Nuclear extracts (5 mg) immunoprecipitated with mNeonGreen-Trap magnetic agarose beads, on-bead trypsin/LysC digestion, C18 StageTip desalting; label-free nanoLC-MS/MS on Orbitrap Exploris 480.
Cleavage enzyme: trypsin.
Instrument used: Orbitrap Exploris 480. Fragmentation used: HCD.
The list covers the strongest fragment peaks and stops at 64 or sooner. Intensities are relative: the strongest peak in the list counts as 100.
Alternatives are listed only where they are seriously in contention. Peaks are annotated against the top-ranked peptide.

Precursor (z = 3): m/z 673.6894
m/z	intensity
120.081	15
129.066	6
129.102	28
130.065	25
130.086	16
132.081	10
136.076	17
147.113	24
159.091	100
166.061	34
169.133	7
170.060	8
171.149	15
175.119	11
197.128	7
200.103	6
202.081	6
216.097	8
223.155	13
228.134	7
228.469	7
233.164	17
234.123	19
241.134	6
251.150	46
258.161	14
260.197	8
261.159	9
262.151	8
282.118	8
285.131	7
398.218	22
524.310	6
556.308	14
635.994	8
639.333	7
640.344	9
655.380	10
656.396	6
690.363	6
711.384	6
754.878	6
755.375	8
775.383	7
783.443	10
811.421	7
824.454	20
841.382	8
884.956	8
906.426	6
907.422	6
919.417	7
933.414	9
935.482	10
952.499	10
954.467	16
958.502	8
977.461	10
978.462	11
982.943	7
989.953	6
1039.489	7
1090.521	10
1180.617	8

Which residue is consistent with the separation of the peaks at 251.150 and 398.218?
The distance between the peaks is 147.068, which fits the residue mass of phenylalanine (F), 147.068.

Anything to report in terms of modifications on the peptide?
Modifications to report: none.

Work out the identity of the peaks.
y1 (147.11) | y2 (260.20) | y4 (524.31) | y5 (639.33) | y7 (824.45) | y8 (952.50) | y10 (1180.62) | y12^2 (690.36) | y13^2 (754.88) | y14^2 (811.42) | y15^2 (884.96) | y16^3 (635.99) | b2 (251.15) | b3 (398.22) | b5 (640.34) | b6 (711.38) | b8 (954.47) | y1-H2O (129.10) | y1-NH3 (130.09) | y8-NH3 (935.48) | a2 (223.16) | imm(F) (120.08) | imm(Y) (136.08) | y13^2 isotope (755.38)

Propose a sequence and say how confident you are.
#1 IHFIEAQDLQGKDTYLK (confident, 99%)